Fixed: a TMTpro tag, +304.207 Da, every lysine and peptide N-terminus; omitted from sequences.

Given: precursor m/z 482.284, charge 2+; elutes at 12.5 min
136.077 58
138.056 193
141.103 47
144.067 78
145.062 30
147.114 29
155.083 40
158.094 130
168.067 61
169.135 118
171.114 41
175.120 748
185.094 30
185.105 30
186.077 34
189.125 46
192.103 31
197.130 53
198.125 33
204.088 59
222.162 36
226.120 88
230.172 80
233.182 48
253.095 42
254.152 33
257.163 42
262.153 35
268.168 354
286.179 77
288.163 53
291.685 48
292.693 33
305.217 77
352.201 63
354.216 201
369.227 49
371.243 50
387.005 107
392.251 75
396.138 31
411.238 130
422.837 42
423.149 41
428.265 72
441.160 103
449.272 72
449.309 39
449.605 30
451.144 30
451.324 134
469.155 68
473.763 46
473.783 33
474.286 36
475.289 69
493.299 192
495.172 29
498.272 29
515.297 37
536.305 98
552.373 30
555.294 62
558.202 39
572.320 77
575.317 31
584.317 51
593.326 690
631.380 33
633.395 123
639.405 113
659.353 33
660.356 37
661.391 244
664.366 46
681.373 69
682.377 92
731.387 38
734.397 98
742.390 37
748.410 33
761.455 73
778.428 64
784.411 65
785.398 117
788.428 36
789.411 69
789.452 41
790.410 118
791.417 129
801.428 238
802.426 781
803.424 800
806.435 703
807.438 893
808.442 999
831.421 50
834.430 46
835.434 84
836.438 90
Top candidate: SGSGPVR
Probability correct: 95%
Modifications: only the fixed ones
Chemical formula: C34[13C]7H71N11[15N]2O13
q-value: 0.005
Measured neutral mass: 962.553 Da
Assignments: y1-NH3 = 158.094, y1 = 175.120, GPV internal = 254.152, y2-NH3 = 257.163, tag ion = 305.217, y3-NH3 = 354.216, y3 = 371.243, b1 = 392.251, y4-NH3 = 411.238, y4 = 428.265, b2 = 449.272, y5-NH3 = 498.272, y5 = 515.297, b3 = 536.305, y6-NH3 = 555.294, y6 = 572.320, b4-H2O = 575.317, b4 = 593.326, a6 = 761.455, b6 = 789.452

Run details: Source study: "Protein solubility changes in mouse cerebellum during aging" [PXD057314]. Taxonomy: Mus musculus. The sample: run type: fraction series; material: cerebellum; fraction: 42. The digesting enzyme was trypsin. Fragmentation: HCD; instrument: Orbitrap Exploris 480.